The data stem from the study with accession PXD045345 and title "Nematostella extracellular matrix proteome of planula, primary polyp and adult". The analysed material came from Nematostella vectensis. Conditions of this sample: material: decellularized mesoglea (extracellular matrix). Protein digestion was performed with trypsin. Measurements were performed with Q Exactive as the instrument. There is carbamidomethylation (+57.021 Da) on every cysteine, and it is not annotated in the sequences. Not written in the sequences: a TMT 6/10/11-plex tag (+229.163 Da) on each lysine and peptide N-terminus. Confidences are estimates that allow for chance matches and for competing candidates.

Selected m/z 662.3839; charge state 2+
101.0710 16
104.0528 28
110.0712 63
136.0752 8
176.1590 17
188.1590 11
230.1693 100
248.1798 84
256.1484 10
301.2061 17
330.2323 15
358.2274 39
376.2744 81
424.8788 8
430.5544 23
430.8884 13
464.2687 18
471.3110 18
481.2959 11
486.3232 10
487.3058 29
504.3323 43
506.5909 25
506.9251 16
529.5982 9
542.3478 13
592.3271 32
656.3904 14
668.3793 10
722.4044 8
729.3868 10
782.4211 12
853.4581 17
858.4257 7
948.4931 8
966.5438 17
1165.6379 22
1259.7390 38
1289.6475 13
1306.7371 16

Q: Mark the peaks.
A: y1 (376.27) | y3 (668.38) | y4 (782.42) | y5 (853.46) | y6 (966.54) | b1 (358.23) | b2 (471.31) | b3 (542.35) | b4 (656.39) | b6 (948.49) | y2-H2O (487.31) | a1 (330.23) | imm Q (101.07) | imm Y (136.08) | tag ion (230.17)

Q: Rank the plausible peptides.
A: QLANYEK (0.90)